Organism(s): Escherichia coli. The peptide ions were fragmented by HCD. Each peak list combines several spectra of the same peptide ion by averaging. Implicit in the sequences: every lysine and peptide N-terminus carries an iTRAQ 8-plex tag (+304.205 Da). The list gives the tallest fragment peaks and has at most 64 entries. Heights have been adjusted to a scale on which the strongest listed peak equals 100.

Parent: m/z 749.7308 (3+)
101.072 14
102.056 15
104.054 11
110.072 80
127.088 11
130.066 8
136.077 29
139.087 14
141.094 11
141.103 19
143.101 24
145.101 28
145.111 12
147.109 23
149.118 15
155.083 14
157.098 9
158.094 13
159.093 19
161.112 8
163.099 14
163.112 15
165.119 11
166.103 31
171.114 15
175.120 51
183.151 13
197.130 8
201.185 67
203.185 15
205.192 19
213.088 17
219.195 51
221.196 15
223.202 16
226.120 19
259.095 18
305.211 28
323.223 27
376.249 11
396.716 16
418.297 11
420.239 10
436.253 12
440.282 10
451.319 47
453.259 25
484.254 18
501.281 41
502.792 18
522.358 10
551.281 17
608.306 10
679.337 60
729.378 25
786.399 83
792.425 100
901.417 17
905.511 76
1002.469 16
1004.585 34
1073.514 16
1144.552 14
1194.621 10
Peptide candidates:
#1 MDGAILVVAATDGPMPQTR (almost certain, 99%)
Calculated monoisotopic mass: 2246.1706 Da; Cleavages seen: 15 of 18; Residues the ladder does not order: P14-M15, P16-T18
Assignments: 792.425 -> b5+, 786.399 -> y7+, 905.511 -> b6+, 679.337 -> b4+, 175.120 -> y1+, 501.281 -> y4+, 1004.585 -> b7+, 305.211 -> whole tag, 729.378 -> y6+, 484.254 -> y4-NH3+, 551.281 -> b2+, 901.417 -> y8+, 1002.469 -> y9+, 1073.514 -> y10+, 101.072 -> immonium Q, 1144.552 -> y11+, 158.094 -> y1-NH3+, 436.253 -> b1+, 104.054 -> immonium M, 608.306 -> b3+